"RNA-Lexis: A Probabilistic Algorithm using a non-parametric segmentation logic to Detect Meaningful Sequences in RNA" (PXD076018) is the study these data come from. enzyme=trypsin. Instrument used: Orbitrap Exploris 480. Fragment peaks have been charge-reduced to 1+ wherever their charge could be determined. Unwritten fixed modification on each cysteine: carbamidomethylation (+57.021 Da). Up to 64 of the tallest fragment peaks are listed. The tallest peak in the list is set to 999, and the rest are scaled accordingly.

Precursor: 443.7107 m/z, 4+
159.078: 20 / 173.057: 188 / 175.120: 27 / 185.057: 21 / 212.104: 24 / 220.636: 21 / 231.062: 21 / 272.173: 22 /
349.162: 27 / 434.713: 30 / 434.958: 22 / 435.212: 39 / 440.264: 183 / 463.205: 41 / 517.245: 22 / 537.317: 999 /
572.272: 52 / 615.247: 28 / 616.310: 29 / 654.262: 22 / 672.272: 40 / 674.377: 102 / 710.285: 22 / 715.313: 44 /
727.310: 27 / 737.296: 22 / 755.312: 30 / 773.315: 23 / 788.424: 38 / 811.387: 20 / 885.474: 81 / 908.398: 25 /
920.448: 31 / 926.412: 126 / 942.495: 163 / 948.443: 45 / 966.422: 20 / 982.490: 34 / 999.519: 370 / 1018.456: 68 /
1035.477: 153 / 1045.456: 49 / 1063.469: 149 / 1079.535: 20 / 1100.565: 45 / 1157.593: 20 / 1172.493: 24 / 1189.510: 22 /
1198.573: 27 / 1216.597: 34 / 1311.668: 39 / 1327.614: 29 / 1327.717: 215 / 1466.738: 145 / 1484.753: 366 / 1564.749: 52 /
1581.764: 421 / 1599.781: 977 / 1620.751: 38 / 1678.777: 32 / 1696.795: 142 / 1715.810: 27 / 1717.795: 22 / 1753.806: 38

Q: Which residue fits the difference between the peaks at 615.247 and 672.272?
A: A residue mass of 57.021, that of glycine (G), matches the observed gap of 57.025.

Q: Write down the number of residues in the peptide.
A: Number of residues: 19.

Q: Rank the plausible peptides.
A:
1. GDDGRGGGTGGPNHPPAPR - confident

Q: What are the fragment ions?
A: 175.120 = y1 | 272.173 = y2 | 440.264 = y4 | 220.636 = y4 2+ | 537.317 = y5 | 674.377 = y6 | 788.424 = y7 | 885.474 = y8 | 942.495 = y9 | 999.519 = y10 | 1100.565 = y11 | 1157.593 = y12 | 1484.753 = y16 | 1599.781 = y17 | 572.272 = y18 3+ | 173.057 = b2 | 615.247 = b7 | 672.272 = b8 | 773.315 = b9 | 715.313 = b16 2+ | 982.490 = y10-NH3 | 1466.738 = y16-H2O | 1581.764 = y17-H2O | 1696.795 = y18-H2O | 654.262 = b8-H2O | 755.312 = b9-H2O | 159.078 = int(GT) | 212.104 = int(PN) | 231.062 = int(DD) | 349.162 = int(PNH)

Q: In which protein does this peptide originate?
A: Protein PRRC2A (PRRC2A, P48634), residues 1062 to 1080.

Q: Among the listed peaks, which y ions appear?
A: y1, y2, y4, y5, y6, y7, y8, y9, y10, y11, y12, y16, y17 and y18.

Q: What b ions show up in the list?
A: b2, b7, b8, b9 and b16.